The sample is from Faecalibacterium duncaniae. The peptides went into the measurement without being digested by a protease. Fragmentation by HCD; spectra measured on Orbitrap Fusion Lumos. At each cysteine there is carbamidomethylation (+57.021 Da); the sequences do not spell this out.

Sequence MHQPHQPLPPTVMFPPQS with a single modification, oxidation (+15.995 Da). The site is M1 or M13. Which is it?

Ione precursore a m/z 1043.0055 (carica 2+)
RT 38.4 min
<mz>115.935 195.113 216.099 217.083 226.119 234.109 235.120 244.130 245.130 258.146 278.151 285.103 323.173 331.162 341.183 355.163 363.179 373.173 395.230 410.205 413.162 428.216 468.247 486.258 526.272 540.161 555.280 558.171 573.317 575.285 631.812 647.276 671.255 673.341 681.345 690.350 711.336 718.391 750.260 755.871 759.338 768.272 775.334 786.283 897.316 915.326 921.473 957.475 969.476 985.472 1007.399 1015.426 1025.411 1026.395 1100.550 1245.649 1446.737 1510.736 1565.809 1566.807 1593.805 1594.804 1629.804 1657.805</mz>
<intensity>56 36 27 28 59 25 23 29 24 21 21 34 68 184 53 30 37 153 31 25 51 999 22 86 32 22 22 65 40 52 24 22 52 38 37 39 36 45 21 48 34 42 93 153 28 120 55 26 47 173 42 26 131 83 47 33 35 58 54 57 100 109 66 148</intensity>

The modification sits at M1, so the peptide is M(ox)HQPHQPLPPTVMFPPQS. ion(s): b3 at 413.162, b6 at 775.334 and b8 at 985.472 | fits: M1 | does not fit: M13.

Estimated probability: 99%
What each peak is:
195.113  internal-PP
216.099  y2-H2O
217.083  y2-NH3
226.119  internal-QP
234.109  y2
235.120  internal-PH
245.130  internal-FP
285.103  b2
323.173  internal-PPQ
331.162  y3
363.179  internal-HQP
395.230  internal-PPTV
410.205  y4-H2O
413.162  b3
428.216  y4
526.272  internal-PPTVM
573.317  internal-PHQPL
575.285  y5
631.812  b11-H2O++
647.276  b5
673.341  internal-PPTVMF
681.345  b12-H2O++
690.350  b12++
711.336  b6-CH4SO
755.871  b13++
775.334  b6
921.473  b8-CH4SO
957.475  a8
985.472  b8
1100.550  y10
1446.737  b13-CH4SO
1510.736  b13
1593.805  b14-CH4SO
1594.804  b14-CH4SO isotope
1629.804  a14
1657.805  b14